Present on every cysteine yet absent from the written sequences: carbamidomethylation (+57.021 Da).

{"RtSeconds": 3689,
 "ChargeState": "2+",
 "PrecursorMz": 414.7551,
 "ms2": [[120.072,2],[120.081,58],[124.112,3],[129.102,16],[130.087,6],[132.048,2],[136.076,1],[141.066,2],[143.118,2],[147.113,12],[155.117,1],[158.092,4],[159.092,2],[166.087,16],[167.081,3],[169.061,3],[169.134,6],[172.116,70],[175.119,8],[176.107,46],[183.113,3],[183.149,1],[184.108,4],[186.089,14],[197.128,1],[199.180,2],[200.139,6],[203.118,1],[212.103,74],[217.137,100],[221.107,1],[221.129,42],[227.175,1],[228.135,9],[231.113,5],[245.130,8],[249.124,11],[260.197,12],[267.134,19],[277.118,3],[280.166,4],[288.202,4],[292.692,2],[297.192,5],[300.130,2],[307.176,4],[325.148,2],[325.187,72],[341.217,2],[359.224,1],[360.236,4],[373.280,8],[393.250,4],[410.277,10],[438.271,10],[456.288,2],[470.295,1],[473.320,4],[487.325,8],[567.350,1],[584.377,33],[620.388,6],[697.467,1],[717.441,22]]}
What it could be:
1) MLPNLLK (almost certain)
Chemical formula: C38H69N9O9S
Monoisotopic mass: 827.4939 Da
Precursor mass error: +2.1 ppm
Intensity explained: 37%
From protein: Alanine--tRNA ligase (alaS, P61708)
Residues: 382-388
Protein's organism: Treponema denticola
Peak assignments: y1-H2O at 129.102 | y1-NH3 at 130.087 | y1 at 147.113 | a2 at 217.137 | b2 at 245.130 | y2 at 260.197 | y5^2 at 292.692 | int. LPN at 325.187 | int. NLL at 341.217 | y3 at 373.280 | int. LPNL at 438.271 | y4-NH3 at 470.295 | y4 at 487.325 | y5-NH3 at 567.350 | y5 at 584.377 | y6 at 697.467

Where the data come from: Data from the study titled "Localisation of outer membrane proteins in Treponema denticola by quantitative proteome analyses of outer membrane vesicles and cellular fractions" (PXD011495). The sample was sourced from Treponema denticola ATCC 35405. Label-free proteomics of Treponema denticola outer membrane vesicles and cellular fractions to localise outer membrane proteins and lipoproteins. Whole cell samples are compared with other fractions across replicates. Proteins were subjected to digestion with trypsin. Measured on Q Exactive (HCD).